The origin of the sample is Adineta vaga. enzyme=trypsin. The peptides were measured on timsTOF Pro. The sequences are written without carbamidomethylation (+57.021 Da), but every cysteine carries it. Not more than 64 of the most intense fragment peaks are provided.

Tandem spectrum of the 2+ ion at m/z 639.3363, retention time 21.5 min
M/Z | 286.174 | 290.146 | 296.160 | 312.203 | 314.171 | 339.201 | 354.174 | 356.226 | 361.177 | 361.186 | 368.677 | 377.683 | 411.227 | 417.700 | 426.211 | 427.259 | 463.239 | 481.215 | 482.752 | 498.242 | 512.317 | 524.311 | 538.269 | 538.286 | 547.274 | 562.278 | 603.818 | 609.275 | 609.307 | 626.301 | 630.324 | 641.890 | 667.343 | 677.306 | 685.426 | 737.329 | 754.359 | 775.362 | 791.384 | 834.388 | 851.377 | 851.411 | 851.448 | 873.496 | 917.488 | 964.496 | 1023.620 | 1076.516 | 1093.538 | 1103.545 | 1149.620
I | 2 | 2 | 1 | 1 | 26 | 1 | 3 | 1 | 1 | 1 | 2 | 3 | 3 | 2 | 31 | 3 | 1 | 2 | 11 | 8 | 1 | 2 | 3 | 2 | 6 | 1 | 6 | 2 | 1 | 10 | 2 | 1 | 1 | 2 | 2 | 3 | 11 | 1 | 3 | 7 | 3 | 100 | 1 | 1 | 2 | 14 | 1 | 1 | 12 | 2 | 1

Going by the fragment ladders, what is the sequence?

Precursor m/z 639.3363, charge 2+, neutral mass 1276.658 Da.

y series, reading in from the C-terminus, initial value water plus a proton (19.018):
y2 290.146: +271.128 = a gap consistent with D + R
y3 361.186: +71.040 = A
y4 498.242: +137.056 = H
y5 626.301: +128.059 = Q
y6 754.359: +128.058 = Q
y7 851.411: +97.052 = P
y8 964.496: +113.085 = L/I
y9 1093.538: +129.042 = E
Delta (MH+ - last y): 184.13 = a gap consistent with A + L/I

b series (read from the N-terminus; start 1.007, a proton):
b? 314.171: +313.164 = unidentified residues
b? 427.259: +113.088 = L/I
b? 524.311: +97.052 = P
b? 917.488: +393.177 = unidentified residues
b? 1103.545: +186.057 = a gap consistent with A + D, or E + G
Between the last b ion and the whole peptide (MH+ - H2O): 156.11 = R

Joining the ladders at b 1103.545 and y 290.146: 115.02 = D

Partial sequence: <gap 184.13>ELPQQHADR. I and L are not distinguished.

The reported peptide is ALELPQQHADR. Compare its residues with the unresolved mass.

AL accounts for the 184.13 gap (calc. 184.121).
Calculated mass 1276.652 Da; observed 1276.658 Da.

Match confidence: 0.99
Identified fragments:
- 286.17: a(3)
- 290.15: y(2)
- 296.16: b(3)-H2O
- 314.17: b(3)
- 339.20: int. LPQ
- 354.17: int. PQQ
- 361.19: y(3)
- 368.68: y(6)-H2O(2+)
- 377.68: y(6)(2+)
- 417.70: y(7)-NH3(2+)
- 426.21: y(7)(2+)
- 427.26: b(4)
- 481.22: y(4)-NH3
- 482.75: y(8)(2+)
- 498.24: y(4)
- 524.31: b(5)
- 538.27: y(9)-H2O(2+)
- 547.27: y(9)(2+)
- 603.82: y(10)(2+)
- 609.28: y(5)-NH3
- 626.30: y(5)
- 630.32: precursor-H2O(2+)
- 677.31: int. PQQHAD
- 737.33: y(6)-NH3
- 754.36: y(6)
- 834.39: y(7)-NH3
- 851.41: y(7)
- 917.49: b(8)
- 964.50: y(8)
- 1076.52: y(9)-NH3
- 1093.54: y(9)
- 1103.55: b(10)